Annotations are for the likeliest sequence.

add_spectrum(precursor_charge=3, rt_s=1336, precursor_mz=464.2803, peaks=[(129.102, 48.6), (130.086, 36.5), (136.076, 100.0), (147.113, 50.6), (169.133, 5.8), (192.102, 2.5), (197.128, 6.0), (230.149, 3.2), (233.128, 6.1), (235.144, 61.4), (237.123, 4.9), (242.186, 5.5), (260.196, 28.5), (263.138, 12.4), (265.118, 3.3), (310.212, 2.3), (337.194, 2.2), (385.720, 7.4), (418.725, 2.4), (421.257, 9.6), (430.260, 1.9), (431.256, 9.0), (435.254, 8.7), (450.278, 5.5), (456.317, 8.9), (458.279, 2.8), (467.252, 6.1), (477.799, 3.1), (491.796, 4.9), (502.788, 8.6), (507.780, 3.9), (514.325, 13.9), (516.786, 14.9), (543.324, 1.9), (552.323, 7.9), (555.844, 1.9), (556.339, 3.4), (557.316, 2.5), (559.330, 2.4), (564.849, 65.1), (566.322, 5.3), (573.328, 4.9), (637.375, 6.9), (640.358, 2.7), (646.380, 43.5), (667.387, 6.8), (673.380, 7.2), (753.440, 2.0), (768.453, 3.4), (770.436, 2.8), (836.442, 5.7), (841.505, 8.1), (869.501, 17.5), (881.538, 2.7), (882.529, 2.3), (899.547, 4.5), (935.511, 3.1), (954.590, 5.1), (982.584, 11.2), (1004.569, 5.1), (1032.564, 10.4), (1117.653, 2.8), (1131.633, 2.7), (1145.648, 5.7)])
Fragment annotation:
- 147.113: y1 +K
- 260.196: y2 +L
- 456.317: y4 +PV
- 899.547: y8
- 450.278: y8(2+)
- 514.325: y9(2+) +K
- 564.849: y10(2+) +T
- 646.380: y11(2+) +Y
- 431.256: y11(3+)
- 263.138: b2 +VY
- 935.511: b8
- 1032.564: b9 +P
- 516.786: b9(2+)
- 1131.633: b10 +V
- 566.322: b10(2+)
- 129.102: y1-18
- 130.086: y1-17
- 242.186: y2-18
- 882.529: y8-17
- 555.844: y10-18(2+)
- 556.339: y10-17(2+)
- 637.375: y11-18(2+)
- 507.780: b9-18(2+)
- 557.316: b10-18(2+)
- 235.144: a2
- 1004.569: a9
- 458.279: p-18(3+)
- 169.133: internal PV-28
- 197.128: internal PV
- 230.149: internal TK
- 237.123: internal YT-28
- 265.118: internal YT
- 310.212: internal PVL
- 136.076: immonium Y
Ranked matches:
#1 VYTKGRVMPVLK (confidence 0.98)
Modified residues: none; Chemical formula: C64H111N17O15S; Precursor mass error: +1.8 ppm; Intensity explained: 78%; Protein: Beta-casein (CSN2, P05814); Position in protein: 108-119

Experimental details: Source species: Homo sapiens. The fragments were produced by HCD.